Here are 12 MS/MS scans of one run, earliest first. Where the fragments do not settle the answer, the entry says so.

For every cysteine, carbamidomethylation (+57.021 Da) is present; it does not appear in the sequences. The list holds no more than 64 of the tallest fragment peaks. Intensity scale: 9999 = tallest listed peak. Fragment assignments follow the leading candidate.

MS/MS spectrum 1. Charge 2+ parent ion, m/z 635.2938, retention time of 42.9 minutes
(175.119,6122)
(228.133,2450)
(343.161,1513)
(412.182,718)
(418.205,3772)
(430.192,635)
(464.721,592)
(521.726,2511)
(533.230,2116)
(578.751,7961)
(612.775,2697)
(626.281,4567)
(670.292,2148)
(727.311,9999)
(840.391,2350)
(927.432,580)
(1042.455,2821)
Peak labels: {"y1 +R": 175.119, "y4 +AGD": 418.205, "y5 +D": 533.230, "y6 +H": 670.292, "y7 +G": 727.311, "y8 +L": 840.391, "y9 +S": 927.432, "y10 +D": 1042.455, "y10^2": 521.726, "y11^2 +N": 578.751, "b2 +IN": 228.133, "b3 +D": 343.161, "b4 +S": 430.192, "b4-H2O": 412.182, "precursor-H2O^2": 626.281}
Best hit: INDSLGHDAGDR
Posterior probability: 99%
Calculated monoisotopic mass: 1268.5745 Da | Species: Pseudomonas putida | Precursor neutral mass: 1268.573 Da | Order not fixed by the main ion series: A9-D11

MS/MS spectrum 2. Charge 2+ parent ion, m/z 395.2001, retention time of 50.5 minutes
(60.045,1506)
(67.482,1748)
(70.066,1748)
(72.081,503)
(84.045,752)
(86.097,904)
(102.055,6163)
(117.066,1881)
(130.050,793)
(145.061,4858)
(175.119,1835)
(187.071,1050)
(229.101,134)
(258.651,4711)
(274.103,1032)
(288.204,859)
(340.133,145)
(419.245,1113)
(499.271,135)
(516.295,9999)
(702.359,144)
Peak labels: {"y1 +R": 175.119, "y2 +I": 288.204, "y3 +M": 419.245, "y4 +P": 516.295, "y4^2": 258.651, "y6 +GE": 702.359, "b2 +SG": 145.061, "b3 +E": 274.103, "y4-NH3": 499.271, "a1": 60.045, "a2": 117.066, "int(GE)": 187.071, "int(PM)": 229.101, "imm(P)": 70.066, "imm(E-H2O)": 84.045, "imm(L/I)": 86.097, "imm(E)": 102.055}
Best hit: SGEPMIR
Posterior probability: 99%
Calculated monoisotopic mass: 788.3851 Da | Species: Pseudomonas putida | Precursor neutral mass: 788.386 Da | Order not fixed by the main ion series: none

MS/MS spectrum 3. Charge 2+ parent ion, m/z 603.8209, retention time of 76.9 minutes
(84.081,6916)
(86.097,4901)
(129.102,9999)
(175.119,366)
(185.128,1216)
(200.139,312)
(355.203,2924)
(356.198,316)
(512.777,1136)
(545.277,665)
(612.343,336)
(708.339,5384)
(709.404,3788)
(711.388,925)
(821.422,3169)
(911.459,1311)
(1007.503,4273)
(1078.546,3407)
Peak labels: {"y1 +R": 175.119, "y5": 545.277, "y6 +Y": 708.339, "y7 +I": 821.422, "y8 +W": 1007.503, "y9 +A": 1078.546, "b2 +KA": 200.139, "imm(K-NH3)": 84.081, "imm(L/I)": 86.097}
Best hit: KAWIYNAGQR
Posterior probability: 99%
Calculated monoisotopic mass: 1205.6305 Da | Species: Pseudomonas putida | Precursor neutral mass: 1205.627 Da | Order not fixed by the main ion series: N6-Q9

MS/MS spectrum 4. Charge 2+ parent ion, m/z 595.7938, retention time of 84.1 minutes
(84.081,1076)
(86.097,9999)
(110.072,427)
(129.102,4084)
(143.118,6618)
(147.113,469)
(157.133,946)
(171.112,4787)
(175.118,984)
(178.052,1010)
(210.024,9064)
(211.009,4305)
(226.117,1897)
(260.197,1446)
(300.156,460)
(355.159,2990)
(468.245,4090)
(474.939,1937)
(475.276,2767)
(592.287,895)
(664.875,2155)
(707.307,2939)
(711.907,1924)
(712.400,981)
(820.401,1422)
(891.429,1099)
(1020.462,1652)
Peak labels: {"y1 +R": 175.118, "y5": 592.287, "y6 +D": 707.307, "y7 +L": 820.401, "y8 +A": 891.429, "y9 +E": 1020.462, "b2 +AV": 171.112, "b3 +E": 300.156, "a2": 143.118, "imm(L/I)": 86.097}
Best hit: AVEALDTCVGR
Posterior probability: 99%
Calculated monoisotopic mass: 1189.5761 Da | Species: Pseudomonas putida | Precursor neutral mass: 1189.573 Da | Order not fixed by the main ion series: A1-V2, T7-G10

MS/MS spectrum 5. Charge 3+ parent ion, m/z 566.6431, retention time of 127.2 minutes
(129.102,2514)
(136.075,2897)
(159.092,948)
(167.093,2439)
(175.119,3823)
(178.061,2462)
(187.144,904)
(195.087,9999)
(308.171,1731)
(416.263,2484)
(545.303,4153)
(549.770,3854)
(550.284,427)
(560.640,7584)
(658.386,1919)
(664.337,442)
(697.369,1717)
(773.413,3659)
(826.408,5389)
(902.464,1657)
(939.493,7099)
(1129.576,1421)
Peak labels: {"y1 +R": 175.119, "y3 +QI": 416.263, "y4 +E": 545.303, "y5 +L": 658.386, "y6 +D": 773.413, "y7 +E": 902.464, "y10 +GGL": 1129.576, "precursor-H2O^3": 560.640}
Best hit: QAIQKGGLEDLEQIR
Posterior probability: 50%
Alternative assignments: QAIQKGGIEDLEQIR, probability 50%
Precursor neutral mass: 1696.907 Da

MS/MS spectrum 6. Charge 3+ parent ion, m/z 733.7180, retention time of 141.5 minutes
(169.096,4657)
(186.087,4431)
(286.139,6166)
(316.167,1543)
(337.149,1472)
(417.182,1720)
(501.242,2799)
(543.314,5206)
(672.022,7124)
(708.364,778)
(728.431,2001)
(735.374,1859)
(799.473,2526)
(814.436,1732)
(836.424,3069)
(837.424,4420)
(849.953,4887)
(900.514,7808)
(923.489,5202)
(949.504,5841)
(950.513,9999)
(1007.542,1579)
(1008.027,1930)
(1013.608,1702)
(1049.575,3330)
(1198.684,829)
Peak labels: {"y5": 543.314, "y7 +GK": 728.431, "y8 +A": 799.473, "y9 +T": 900.514, "y10 +L": 1013.608, "y12 +NA": 1198.684, "y16^2": 814.436, "y17^2 +A": 849.953, "y18^2 +F": 923.489, "y20^2 +PA": 1007.542, "y20^3": 672.022, "b2 +AN": 186.087, "b5 +PAF": 501.242, "y19-NH3^2": 950.513, "b4-NH3": 337.149, "int(PA)": 169.096, "int(PAF)": 316.167}
Best hit: ANPAFANDSLNALTAGKPEAVK
Posterior probability: 90%
Calculated monoisotopic mass: 2198.1331 Da | Species: Pseudomonas putida | Precursor neutral mass: 2198.132 Da | Order not fixed by the main ion series: A1-N2, P3-A4, N7-L10, N11-A12, G16-K17, P18-K22
Another precursor seems to contribute: VADMVIQAEYVAR, 2+, precursor 732.88. Ions: b3 286.139, b4 417.182, y6 708.364, y7 836.424, y8 949.504

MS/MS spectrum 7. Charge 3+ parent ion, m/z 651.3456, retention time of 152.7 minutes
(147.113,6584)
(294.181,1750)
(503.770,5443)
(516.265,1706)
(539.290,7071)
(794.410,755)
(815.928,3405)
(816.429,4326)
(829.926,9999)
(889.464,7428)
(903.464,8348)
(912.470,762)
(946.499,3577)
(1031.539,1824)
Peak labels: {"y1 +K": 147.113, "y2 +F": 294.181, "y9^2": 503.770, "b8": 946.499, "b14^2": 794.410, "b15^2 +A": 829.926, "b16^2 +F": 903.464}
Best hit: YRELLGVDAERVEGAFK
Posterior probability: 90%
Calculated monoisotopic mass: 1951.0163 Da | Species: Pseudomonas putida | Precursor neutral mass: 1951.015 Da | Order not fixed by the main ion series: Y1-D8, A9-G14

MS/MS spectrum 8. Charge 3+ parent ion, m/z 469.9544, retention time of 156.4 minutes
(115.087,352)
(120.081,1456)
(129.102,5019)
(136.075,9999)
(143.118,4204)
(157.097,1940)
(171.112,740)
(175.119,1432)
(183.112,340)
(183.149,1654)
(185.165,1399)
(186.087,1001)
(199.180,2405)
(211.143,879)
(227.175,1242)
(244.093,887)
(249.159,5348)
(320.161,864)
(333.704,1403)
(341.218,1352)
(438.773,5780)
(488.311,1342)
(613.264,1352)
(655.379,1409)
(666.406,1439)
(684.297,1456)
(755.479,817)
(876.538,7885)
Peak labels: {"y1 +R": 175.119, "y5": 666.406, "y5^2": 333.704, "y7 +PI": 876.538, "y7^2": 438.773, "y8^2 +V": 488.311, "a2": 249.159, "int(GV-CO)": 129.102, "int(GV)": 157.097, "int(PI-CO)": 183.149, "int(LL-CO)": 199.180, "int(PI)": 211.143, "int(LL)": 227.175, "int(YGV)": 320.161, "imm(Y)": 136.075}
Best hit: LYGVVPIHQLLR
Posterior probability: 90%
Calculated monoisotopic mass: 1406.8398 Da | Species: Pseudomonas putida | Precursor neutral mass: 1406.841 Da | Order not fixed by the main ion series: L1-V4, P6-I7, H8-L11

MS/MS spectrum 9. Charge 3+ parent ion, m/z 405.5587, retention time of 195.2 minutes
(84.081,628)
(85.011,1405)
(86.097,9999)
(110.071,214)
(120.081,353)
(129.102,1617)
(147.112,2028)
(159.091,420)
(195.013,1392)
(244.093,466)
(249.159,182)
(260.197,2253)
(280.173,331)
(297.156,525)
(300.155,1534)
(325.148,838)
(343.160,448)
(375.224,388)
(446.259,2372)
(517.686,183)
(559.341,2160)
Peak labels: {"y1 +K": 147.112, "y2 +L": 260.197, "y3 +D": 375.224, "y4 +A": 446.259, "y5 +I": 559.341, "y5^2": 280.173, "b2 +EN": 244.093, "b3 +V": 343.160, "y1-H2O": 129.102, "b3-H2O": 325.148, "int(VEA)": 300.155, "imm(K-NH3)": 84.081, "imm(L/I)": 86.097}
Best hit: ENVEALIADLK
Posterior probability: 99%
Calculated monoisotopic mass: 1213.6554 Da | Species: Pseudomonas putida | Precursor neutral mass: 1213.654 Da | Order not fixed by the main ion series: E1-N2, E4-L6

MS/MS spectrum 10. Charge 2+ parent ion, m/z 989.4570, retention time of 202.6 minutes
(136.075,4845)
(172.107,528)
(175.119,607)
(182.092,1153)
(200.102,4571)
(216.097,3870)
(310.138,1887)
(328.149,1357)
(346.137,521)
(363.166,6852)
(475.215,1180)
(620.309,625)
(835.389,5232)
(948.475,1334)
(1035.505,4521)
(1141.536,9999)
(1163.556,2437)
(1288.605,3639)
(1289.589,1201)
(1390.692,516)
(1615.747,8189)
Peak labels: {"y6": 620.309, "y10": 1141.536, "y11 +F": 1288.605, "y14 +PTE": 1615.747, "b2 +QA": 200.102, "b3 +Y": 363.166, "b2-H2O": 182.092, "b3-NH3": 346.137, "a2": 172.107, "int(PTE-H2O)": 310.138, "int(PTE)": 328.149, "int(PTEF)": 475.215, "imm(Y)": 136.075}
Best hit: QAYPTEFPYFNGMGLDK
Posterior probability: 90%
Calculated monoisotopic mass: 1976.8978 Da | Species: Pseudomonas putida | Precursor neutral mass: 1976.899 Da | Order not fixed by the main ion series: Q1-A2, P4-E6, P8-N11, G12-K17

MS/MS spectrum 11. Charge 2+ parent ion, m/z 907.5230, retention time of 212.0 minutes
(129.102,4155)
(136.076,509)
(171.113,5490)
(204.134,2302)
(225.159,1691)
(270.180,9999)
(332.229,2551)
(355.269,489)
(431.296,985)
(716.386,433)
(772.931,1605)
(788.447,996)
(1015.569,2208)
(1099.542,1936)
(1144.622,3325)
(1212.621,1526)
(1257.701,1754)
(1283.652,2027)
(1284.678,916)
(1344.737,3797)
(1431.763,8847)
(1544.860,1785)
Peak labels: {"y2 +GK": 204.134, "y3 +K": 332.229, "y4 +V": 431.296, "y7 +EDI": 788.447, "y9 +NI": 1015.569, "y10 +E": 1144.622, "y11 +L": 1257.701, "y12 +S": 1344.737, "y13 +S": 1431.763, "y13^2": 716.386, "y14 +I": 1544.860, "y14^2": 772.931, "b2 +VA": 171.113, "b3 +V": 270.180, "y1-H2O": 129.102}
Best hit: VAVISSLENIEDIVKGK
Posterior probability: 90%
Calculated monoisotopic mass: 1813.0197 Da | Species: Pseudomonas putida | Precursor neutral mass: 1813.031 Da | Order not fixed by the main ion series: V1-A2, N9-I10, E11-I13, G16-K17

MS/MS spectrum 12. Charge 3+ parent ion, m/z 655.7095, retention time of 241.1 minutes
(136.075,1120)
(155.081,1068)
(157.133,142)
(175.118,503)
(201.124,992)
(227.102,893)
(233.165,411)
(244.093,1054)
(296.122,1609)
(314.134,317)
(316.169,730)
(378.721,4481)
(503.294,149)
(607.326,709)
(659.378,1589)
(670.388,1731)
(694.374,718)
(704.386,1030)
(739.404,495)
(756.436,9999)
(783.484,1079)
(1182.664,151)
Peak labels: {"y1 +R": 175.118, "y4 +TLN": 503.294, "y6 +GV": 659.378, "y7 +P": 756.436, "y7^2": 378.721, "y11": 1182.664, "b3 +MAL": 316.169, "b7": 670.388, "b8 +L": 783.484, "y7-NH3": 739.404, "int(PG)": 155.081, "int(SI)": 201.124, "int(PE)": 227.102, "int(PES-H2O)": 296.122, "int(PES)": 314.134}
Best hit: MALLLAGLPESIPGVTLNR
Posterior probability: 90%
Calculated monoisotopic mass: 1964.1129 Da | Precursor neutral mass: 1964.107 Da | Order not fixed by the main ion series: M1-L3, L4-G7, P9-I12, G14-V15, T16-N18

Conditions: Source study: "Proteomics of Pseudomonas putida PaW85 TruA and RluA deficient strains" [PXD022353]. The material is from Pseudomonas putida KT2440. Sample details: strain: PaW85 (KT2440 isogenic); material: whole cells; genotype: wild type; medium: M9 glucose + casamino acids; time: mid-log phase. The peptides come from proteins digested with trypsin. The peptides were measured on LTQ Orbitrap XL.